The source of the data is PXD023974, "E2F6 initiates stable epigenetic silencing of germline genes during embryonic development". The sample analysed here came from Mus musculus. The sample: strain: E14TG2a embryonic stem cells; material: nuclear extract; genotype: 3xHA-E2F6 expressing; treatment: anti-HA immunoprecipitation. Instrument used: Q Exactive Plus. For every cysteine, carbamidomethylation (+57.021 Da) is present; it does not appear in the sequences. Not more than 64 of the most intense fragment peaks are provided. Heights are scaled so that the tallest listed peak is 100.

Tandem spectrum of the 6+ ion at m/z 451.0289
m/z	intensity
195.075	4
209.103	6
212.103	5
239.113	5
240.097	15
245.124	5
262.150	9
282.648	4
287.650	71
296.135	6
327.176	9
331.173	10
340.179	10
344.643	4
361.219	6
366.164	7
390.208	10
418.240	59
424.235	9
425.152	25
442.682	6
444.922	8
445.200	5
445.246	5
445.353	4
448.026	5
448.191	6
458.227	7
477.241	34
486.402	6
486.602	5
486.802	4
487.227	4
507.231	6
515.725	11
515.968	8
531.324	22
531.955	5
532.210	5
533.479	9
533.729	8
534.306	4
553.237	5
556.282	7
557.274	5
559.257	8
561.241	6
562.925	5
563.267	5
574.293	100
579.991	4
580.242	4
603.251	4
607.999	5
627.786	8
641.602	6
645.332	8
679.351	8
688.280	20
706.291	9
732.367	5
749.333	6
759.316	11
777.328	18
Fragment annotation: no assignments
Putative peptide: none found